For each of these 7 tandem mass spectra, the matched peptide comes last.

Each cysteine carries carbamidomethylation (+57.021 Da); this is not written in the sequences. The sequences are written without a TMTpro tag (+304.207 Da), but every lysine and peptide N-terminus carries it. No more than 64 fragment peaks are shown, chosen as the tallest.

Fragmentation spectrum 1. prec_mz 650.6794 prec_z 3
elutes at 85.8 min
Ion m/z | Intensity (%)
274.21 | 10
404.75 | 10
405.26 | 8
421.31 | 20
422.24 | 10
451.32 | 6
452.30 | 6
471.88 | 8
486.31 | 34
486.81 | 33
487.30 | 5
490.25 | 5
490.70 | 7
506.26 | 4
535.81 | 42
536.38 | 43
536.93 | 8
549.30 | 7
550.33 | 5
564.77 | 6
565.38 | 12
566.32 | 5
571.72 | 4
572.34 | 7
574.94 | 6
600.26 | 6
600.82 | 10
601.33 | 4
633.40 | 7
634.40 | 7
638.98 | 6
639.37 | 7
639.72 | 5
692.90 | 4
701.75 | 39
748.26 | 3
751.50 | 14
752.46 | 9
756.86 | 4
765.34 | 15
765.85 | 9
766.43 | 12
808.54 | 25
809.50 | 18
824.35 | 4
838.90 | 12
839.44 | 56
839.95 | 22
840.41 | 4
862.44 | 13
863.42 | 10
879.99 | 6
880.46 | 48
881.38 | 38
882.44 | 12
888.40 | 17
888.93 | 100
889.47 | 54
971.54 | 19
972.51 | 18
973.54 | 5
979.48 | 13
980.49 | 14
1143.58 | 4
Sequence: FISVGYVDDTQFVR
Posterior probability: 99%
Next best: none close
Share of listed intensity explained: 48%; Neutral mass: 1949.016 Da
Matched peaks:
| m/z | ion |
|---|---|
| 888.93 | b13^2 |
| 880.46 | y7 |
| 535.81 | b7^2 |
| 701.75 | b10^2 |
| 486.31 | b6^2 |
| 808.54 | b5 |
| 421.31 | y3 |
| 971.54 | b6 |
| 751.50 | b4 |
| 862.44 | y7-18 |
| 979.48 | y8 |
| 565.38 | b2 |
| 838.90 | b12^2 |
| 404.75 | b5^2 |
| 274.21 | y2 |
| 765.85 | b11^2 |
| 752.46 | b4 13C |
| 633.40 | y5-17 |
| 549.30 | y4 |
| 600.26 | y10^2 |
| 452.30 | b1 |
| 566.32 | b2 13C |
| 490.25 | y8^2 |
| 571.72 | y9^2 |

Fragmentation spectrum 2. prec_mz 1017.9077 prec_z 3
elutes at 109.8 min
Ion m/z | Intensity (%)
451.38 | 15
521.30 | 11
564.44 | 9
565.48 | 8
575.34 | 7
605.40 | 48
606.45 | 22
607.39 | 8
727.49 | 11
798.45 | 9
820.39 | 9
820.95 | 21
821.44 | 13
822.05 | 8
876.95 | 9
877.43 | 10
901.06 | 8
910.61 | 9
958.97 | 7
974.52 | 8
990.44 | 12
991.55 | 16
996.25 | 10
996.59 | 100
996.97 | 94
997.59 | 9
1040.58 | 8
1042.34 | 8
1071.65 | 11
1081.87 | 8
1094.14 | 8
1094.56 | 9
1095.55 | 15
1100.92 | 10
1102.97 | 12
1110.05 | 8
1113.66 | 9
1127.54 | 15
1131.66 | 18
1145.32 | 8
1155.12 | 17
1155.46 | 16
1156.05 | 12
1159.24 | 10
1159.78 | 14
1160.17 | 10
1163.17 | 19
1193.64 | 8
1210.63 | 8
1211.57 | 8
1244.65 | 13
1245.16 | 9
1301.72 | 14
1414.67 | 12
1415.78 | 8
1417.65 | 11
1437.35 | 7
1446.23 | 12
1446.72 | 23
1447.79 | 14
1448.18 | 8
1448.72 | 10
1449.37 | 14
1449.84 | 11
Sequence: TDLEM(+15.99)QIEGLKEELAYLK
Posterior probability: 85%
Next best: none close
Share of listed intensity explained: 14%; Source protein: Keratin, type I cytoskeletal 19 (KRT19, P08727); Position in protein: 198-215; Neutral mass: 3050.701 Da
Matched peaks:
| m/z | ion |
|---|---|
| 1163.17 | b15^2 |
| 451.38 | y1 |
| 1127.54 | b14^2 |
| 1244.65 | b16^2 |
| 727.49 | y3 |
| 521.30 | b2 |
| 798.45 | y4 |
| 564.44 | y2 |
| 910.61 | b5 |
| 1145.32 | y14^2 |
| 1040.58 | y6 |

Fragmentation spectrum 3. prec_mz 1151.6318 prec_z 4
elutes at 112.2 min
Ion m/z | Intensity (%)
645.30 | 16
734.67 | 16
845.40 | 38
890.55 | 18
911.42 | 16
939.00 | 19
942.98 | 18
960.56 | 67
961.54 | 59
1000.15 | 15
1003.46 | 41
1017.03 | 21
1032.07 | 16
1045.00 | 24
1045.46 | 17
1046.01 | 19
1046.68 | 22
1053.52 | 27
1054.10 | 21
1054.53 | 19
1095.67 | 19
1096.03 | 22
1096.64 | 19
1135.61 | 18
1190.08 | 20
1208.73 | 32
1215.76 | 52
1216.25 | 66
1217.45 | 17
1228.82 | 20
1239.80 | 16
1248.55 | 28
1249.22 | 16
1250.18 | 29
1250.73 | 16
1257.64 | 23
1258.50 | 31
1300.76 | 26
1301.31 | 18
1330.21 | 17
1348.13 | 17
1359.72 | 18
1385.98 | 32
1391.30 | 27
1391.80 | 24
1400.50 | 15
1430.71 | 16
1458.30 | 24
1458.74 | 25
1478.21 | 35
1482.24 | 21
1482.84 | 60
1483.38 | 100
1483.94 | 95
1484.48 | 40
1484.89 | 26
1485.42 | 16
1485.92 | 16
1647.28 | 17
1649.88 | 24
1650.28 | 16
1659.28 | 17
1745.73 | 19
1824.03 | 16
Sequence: ELLTEFGYKGEETPVIVGSALCALEGRDPELGLK
Posterior probability: 90%
Next best: none close
Share of listed intensity explained: 21%; Source protein: Elongation factor Tu, mitochondrial (TUFM, P49411); Position in protein: 204-237; Neutral mass: 4602.498 Da
Matched peaks:
| m/z | ion |
|---|---|
| 960.56 | y6 |
| 1215.76 | b28^3 |
| 1003.46 | b12^2 |
| 845.40 | b9^2 |
| 1250.18 | y21^2 |
| 1053.52 | b13^2 |
| 1257.64 | b8 or b17^2 |
| 1017.03 | y16^2 |
| 890.55 | b5 |
| 1045.46 | y17^2 |
| 1330.21 | b19^2 |
| 734.67 | y4 |

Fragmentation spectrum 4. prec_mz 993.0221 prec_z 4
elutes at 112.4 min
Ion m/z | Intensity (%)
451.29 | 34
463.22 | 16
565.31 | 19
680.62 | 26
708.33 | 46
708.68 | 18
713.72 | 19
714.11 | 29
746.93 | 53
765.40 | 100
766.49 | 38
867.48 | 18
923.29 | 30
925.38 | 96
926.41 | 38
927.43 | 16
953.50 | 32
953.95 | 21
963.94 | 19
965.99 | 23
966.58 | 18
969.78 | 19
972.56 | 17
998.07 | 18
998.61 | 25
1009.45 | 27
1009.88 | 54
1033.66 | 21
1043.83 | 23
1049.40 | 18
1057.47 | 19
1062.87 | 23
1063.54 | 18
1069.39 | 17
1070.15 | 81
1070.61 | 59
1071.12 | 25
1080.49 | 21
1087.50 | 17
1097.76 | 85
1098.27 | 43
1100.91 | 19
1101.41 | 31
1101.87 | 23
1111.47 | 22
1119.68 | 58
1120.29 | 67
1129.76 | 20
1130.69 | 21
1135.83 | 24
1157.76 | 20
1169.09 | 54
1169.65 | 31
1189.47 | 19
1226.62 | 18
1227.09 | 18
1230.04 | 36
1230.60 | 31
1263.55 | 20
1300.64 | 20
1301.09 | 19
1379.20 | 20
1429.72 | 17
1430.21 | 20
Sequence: TAFQEALDAAGDKLVVVDFSATWCGPCK
Posterior probability: 90%
Next best: none close
Share of listed intensity explained: 35%; Source protein: Thioredoxin (TXN, P10599); Position in protein: 9-36; Neutral mass: 3968.059 Da
Matched peaks:
| m/z | ion |
|---|---|
| 765.40 | y4 |
| 925.38 | y5 |
| 1070.15 | b15^2 |
| 1119.68 | b16^2 |
| 1169.09 | b17^2 |
| 708.33 | y3 |
| 766.49 | y4 13C |
| 926.41 | y5 13C |
| 451.29 | y1 |
| 1111.47 | y6 |
| 1379.20 | b21^2 |
| 1300.64 | b19^2 |
| 1430.21 | b22^2 |
| 963.94 | b13^2 |
| 1226.62 | b18^2 |
| 463.22 | y5^2 |

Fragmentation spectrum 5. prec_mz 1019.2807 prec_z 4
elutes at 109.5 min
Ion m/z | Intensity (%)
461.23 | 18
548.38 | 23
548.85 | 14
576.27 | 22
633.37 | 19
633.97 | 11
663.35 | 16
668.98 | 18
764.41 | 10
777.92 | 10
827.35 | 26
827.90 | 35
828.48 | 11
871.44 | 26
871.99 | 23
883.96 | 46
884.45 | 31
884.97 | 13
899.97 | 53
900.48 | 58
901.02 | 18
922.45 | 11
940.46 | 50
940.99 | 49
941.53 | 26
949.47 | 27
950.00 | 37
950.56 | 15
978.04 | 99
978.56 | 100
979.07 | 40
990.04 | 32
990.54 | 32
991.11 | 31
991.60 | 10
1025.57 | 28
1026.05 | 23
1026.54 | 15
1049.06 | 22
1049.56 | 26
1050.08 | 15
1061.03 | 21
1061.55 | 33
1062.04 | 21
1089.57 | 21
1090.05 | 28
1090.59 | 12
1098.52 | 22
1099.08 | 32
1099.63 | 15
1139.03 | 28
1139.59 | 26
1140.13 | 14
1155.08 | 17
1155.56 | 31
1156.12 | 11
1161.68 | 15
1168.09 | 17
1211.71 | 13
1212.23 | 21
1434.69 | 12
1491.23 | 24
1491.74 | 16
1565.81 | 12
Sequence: NMITGTSQADCAVLIVAAGVGEFEAGISKNGQTR
Posterior probability: 90%
Next best: none close
Share of listed intensity explained: 14%; Neutral mass: 4073.094 Da
Matched peaks:
| m/z | ion |
|---|---|
| 1061.55 | b18^2 |
| 1139.03 | b20^2 |
| 1025.57 | b17^2 |
| 1491.23 | b27^2 |
| 1098.52 | y19^2 or y30-18^3 |
| 461.23 | y4 |
| 1168.09 | b21^2 |
| 1155.08 | y20^2 |
| 663.35 | b3 |
| 1434.69 | b26^2 |
| 922.45 | b6 |
| 764.41 | b4 |

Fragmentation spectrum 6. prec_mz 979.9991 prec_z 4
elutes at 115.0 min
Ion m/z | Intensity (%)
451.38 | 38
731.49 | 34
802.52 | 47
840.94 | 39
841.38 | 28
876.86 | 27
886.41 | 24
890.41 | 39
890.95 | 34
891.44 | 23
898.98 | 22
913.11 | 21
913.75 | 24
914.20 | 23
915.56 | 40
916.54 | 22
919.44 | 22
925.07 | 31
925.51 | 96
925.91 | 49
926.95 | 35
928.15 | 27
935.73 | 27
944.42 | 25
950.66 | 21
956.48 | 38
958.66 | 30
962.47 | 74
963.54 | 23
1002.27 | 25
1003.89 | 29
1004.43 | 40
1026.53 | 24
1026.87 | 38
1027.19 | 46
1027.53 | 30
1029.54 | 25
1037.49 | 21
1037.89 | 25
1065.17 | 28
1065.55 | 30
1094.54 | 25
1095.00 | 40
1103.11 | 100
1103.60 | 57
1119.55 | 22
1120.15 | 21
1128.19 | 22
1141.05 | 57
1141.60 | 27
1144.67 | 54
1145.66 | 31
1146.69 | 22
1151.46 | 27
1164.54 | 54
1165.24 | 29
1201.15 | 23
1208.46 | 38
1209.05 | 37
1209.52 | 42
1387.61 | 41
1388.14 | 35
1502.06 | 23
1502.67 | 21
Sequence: VDIVAINDPFIDLNYMVYMFQYDSTHGK
Posterior probability: 90%
Next best: none close
Share of listed intensity explained: 33%; Source protein: Glyceraldehyde-3-phosphate dehydrogenase (GAPDH, P04406); Position in protein: 28-55; Neutral mass: 3915.967 Da
Matched peaks:
| m/z | ion |
|---|---|
| 925.51 | y20^3 |
| 1144.67 | b8 |
| 802.52 | b5 |
| 1387.61 | y20^2 |
| 1095.00 | y15^2 |
| 915.56 | b6 |
| 1004.43 | b15^2 |
| 890.41 | y12^2 |
| 840.94 | y11^2 |
| 451.38 | y1 |
| 1208.46 | y17^2 |
| 731.49 | b4 |
| 1145.66 | b8 13C |
| 1151.46 | y16^2 |
| 1037.89 | y14^2 |
| 913.75 | b14-18^2 |
| 1502.06 | y22^2 or b11 |
| 916.54 | b6 13C |
| 1119.55 | b17^2 |

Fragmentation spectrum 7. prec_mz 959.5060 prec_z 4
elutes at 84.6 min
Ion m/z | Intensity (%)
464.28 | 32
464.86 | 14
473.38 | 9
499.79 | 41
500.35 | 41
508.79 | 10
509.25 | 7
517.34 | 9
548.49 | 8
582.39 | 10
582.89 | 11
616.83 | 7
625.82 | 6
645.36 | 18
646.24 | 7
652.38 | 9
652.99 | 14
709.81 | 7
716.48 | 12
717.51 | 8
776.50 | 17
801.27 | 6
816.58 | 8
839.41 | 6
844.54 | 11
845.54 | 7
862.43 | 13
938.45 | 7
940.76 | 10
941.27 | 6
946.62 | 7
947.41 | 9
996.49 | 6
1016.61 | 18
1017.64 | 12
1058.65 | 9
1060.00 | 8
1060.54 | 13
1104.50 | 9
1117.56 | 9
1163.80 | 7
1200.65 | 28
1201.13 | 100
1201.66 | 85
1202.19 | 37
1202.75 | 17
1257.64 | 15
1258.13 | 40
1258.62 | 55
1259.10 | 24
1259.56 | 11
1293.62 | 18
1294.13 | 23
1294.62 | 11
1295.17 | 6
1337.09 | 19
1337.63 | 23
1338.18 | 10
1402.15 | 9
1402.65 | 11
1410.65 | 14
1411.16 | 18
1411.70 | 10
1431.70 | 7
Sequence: VIQAQTAFSANPANPAILSEASAPIPHDGNLYPR
Posterior probability: 90%
Next best: none close
Share of listed intensity explained: 24%; Source protein: Syntenin-1 (SDCBP, O00560); Position in protein: 15-48; Neutral mass: 3833.995 Da
Matched peaks:
| m/z | ion |
|---|---|
| 1258.13 | y24^2 |
| 1200.65 | y23^2 or b21^2 |
| 1337.09 | y26^2 |
| 1016.61 | b7 |
| 645.36 | b3 or y5-17 |
| 1293.62 | y25^2 or a10 |
| 1410.65 | y27^2 |
| 862.43 | y16^2 or y25^3 |
| 1017.64 | b7 13C |
| 716.48 | b4 |
| 844.54 | b5 |
| 940.76 | y27^3 |
| 517.34 | b2 |
| 548.49 | y4 |
| 1060.00 | y20^2 |
| 845.54 | b5 13C |
| 1163.80 | b8 |

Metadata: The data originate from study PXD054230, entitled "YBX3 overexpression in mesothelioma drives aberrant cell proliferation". The sample was taken from Homo sapiens. Sample details: material: cultured cells; mixed conditions: mesothelioma patient-derived cell lines 7T, 8T, 13T and healthy primary control cells. The sample was digested using trypsin. Setup: Orbitrap Fusion Lumos, CID. Expect fragment mass errors of up to 0.5 m/z.